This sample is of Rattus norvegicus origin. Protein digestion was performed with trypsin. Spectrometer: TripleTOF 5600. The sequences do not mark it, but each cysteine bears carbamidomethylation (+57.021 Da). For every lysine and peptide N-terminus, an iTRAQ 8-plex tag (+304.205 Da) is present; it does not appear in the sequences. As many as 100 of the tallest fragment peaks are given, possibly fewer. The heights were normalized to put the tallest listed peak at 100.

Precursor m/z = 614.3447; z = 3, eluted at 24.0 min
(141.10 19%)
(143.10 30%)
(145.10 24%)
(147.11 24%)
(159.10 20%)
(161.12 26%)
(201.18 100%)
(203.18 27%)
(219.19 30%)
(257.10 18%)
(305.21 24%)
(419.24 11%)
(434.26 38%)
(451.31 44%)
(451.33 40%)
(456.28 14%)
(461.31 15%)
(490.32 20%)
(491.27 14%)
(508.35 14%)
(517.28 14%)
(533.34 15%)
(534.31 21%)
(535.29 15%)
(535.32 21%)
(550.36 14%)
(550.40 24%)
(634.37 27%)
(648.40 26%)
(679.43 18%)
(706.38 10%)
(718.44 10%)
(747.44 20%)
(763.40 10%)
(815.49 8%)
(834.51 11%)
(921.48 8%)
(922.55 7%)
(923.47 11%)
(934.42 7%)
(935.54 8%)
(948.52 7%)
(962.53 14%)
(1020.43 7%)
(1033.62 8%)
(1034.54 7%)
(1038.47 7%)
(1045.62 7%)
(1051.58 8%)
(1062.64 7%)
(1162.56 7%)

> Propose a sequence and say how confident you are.
ETVLSQAEEVK
Reliability: secure, 99%

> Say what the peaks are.
- y(1), 451.31
- b(1), 434.26
- b(3), 634.37
- whole tag, 305.21
- y(2), 550.40
- y(3), 679.43
- b(2), 535.29
- b(6), 962.53